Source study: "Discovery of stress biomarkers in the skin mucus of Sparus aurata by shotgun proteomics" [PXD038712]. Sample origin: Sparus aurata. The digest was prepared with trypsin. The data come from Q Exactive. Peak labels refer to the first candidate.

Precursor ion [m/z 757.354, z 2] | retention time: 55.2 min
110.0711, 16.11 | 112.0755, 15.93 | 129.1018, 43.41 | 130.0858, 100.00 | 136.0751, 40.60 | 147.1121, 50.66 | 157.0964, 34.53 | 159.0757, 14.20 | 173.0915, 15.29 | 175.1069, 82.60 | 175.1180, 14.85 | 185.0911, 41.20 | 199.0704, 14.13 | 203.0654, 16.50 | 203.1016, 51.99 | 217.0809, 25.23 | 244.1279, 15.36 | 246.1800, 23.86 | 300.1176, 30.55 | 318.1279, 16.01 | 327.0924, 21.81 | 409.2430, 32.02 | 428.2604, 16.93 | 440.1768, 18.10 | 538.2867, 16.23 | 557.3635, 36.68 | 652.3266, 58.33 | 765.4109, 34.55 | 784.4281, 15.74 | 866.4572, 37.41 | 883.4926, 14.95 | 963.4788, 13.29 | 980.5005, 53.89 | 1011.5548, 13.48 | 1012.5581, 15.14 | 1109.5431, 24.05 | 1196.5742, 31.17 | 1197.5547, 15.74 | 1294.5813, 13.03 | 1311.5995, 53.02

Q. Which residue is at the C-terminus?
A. Lysine [K].

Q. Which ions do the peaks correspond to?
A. 147.1121: y(1); 246.1800: y(2); 409.2430: y(3); 538.2867: y(4); 652.3266: y(5); 765.4109: y(6); 866.4572: y(7); 980.5005: y(8); 1109.5431: y(9); 1196.5742: y(10); 1311.5995: y(11); 203.1016: b(2); 318.1279: b(3); 129.1018: y(1)-H2O; 130.0858: y(1)-NH3; 963.4788: y(8)-NH3; 1294.5813: y(11)-NH3; 185.0911: b(2)-H2O; 300.1176: b(3)-H2O; 175.1069: a(2); 199.0704: internal TD-H2O; 203.0654: internal DS; 217.0809: internal TD; 136.0751: Y immonium

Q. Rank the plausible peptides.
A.
#1 TTDSENTINEYVK, 0.99
Probable second peptide in the scan: TAAASVQVQVEPVGR [z=2] - 173.0915: b(2); 175.1180: y(1); 244.1279: b(3); 428.2604: y(4); 784.4281: y(7); 883.4926: y(8); 1011.5548: y(9)